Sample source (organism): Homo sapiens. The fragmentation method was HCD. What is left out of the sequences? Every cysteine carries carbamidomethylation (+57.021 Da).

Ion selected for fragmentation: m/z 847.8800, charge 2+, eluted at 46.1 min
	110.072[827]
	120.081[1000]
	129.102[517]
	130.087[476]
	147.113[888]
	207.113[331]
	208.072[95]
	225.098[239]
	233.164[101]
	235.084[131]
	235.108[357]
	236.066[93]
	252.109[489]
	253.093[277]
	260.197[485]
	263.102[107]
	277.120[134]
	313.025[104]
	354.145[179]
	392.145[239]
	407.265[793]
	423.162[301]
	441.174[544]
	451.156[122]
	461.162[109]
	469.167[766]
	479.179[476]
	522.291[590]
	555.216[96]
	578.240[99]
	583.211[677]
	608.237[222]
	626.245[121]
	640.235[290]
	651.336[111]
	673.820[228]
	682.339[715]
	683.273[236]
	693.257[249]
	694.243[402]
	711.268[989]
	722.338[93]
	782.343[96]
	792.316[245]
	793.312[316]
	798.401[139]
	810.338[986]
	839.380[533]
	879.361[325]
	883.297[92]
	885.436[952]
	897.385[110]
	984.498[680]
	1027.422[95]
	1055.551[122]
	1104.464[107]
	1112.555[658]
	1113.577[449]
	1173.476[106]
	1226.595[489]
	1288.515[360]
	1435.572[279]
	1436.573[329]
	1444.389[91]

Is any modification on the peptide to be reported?
No.

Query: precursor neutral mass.
A neutral mass of 1693.745 Da follows from (m/z − 1.00728) × 2.

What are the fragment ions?
110.072 Imm-H | 120.081 Imm-F | 129.102 y1-H2O | 130.087 y1-NH3 | 147.113 y1 | 207.113 int SF-CO | 225.098 int DH-CO | 235.108 int SF | 252.109 int HN | 253.093 int DH | 260.197 y2 | 263.102 int DF | 277.120 int FE | 392.145 int FED | 407.265 y3 | 441.174 a4 | 451.156 b4-H2O | 469.167 b4 | 479.179 int SFED | 522.291 y4 | 555.216 a5 | 578.240 b11-H2O++ | 583.211 b5 | 640.235 b6 | 651.336 y5 | 673.820 y12-NH3++ | 682.339 y12++ | 683.273 a7 | 693.257 b7-H2O | 694.243 b7-NH3 | 711.268 b7 | 782.343 a8 | 792.316 b8-H2O | 793.312 b8-NH3 | 798.401 y6 | 810.338 b8 | 839.380 prec-NH3++ | 879.361 b9-H2O | 885.436 y7 | 897.385 b9 | 984.498 y8 | 1027.422 b10-NH3 | 1055.551 y9 | 1112.555 y10 | 1173.476 b11 | 1226.595 y11 | 1288.515 b12 | 1435.572 b13 | 1436.573 b13 13C

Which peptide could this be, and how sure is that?
DTDHNGAVSFEDFIK - 90%

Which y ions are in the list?
y1, y2, y3, y4, y5, y6, y7, y8, y9, y10, y11 and y12.

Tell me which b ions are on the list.
b4, b5, b6, b7, b8, b9, b11, b12 and b13.

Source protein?
Kv channel-interacting protein 4 (KCNIP4, Q6PIL6), residues 133 to 147.

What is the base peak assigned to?
The annotation at m/z 120.081 is Imm-F, which stands for the immonium ion of phenylalanine.